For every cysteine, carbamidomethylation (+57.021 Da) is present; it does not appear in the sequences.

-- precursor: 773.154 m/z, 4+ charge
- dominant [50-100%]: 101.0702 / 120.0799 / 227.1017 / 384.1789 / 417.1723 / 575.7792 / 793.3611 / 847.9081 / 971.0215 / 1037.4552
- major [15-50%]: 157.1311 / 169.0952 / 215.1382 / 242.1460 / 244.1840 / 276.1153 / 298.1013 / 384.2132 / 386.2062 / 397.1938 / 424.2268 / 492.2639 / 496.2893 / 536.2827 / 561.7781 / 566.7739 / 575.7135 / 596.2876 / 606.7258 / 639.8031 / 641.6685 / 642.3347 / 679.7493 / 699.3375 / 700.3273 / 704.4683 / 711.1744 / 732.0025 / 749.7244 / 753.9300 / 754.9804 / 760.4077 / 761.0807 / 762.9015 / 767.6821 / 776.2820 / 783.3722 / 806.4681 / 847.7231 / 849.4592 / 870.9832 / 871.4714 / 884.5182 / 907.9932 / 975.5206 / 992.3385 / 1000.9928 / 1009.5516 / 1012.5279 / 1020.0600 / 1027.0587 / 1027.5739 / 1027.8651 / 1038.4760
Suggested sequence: no confident match

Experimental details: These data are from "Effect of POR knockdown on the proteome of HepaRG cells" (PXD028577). The sample was obtained from Homo sapiens. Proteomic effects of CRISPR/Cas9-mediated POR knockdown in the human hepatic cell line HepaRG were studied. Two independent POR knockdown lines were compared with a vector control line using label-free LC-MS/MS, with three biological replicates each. Experimental condition: strain: HepaRG; material: differentiated HepaRG cells. Proteins were subjected to digestion with trypsin. The mass spectrometer was 6550 iFunnel Q-TOF LC/MS.